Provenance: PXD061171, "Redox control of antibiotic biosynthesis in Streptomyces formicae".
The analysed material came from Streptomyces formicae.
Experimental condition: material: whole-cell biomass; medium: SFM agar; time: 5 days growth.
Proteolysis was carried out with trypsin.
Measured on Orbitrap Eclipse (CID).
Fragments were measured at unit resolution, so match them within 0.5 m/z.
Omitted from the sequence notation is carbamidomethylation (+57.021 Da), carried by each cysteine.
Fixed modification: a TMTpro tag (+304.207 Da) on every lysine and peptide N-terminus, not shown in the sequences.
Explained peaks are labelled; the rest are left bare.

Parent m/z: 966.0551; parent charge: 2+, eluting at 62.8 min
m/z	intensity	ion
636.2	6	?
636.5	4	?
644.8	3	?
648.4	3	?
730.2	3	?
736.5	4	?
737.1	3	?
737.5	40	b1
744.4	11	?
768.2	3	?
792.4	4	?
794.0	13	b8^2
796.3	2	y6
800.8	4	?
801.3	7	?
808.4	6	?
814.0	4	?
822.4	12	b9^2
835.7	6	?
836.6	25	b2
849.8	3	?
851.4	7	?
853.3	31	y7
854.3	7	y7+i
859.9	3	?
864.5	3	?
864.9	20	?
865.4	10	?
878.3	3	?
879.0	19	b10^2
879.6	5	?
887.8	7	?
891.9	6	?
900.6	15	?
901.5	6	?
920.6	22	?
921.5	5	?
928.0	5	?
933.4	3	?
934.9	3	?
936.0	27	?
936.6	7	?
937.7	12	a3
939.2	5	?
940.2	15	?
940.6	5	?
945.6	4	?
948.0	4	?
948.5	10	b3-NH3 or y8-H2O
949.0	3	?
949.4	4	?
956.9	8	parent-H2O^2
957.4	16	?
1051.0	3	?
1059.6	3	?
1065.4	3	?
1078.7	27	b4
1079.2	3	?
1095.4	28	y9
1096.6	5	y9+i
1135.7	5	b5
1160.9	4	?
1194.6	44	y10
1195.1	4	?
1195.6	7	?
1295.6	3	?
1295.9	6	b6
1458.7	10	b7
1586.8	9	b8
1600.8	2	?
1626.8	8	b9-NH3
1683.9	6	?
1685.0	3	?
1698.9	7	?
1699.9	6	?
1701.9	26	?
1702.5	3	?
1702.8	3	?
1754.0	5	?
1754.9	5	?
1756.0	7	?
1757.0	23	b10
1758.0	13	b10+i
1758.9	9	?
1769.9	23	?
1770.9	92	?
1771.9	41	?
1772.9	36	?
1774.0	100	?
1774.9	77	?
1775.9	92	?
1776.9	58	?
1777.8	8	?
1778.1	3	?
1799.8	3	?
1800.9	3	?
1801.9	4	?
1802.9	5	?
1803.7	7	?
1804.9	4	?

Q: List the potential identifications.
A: KVEIGCYQGLR, probability 99%

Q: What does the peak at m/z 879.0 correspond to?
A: The ion b10^2 accounts for m/z 879.0: the first 10 residues (KVEIGCYQGL), charge 2+.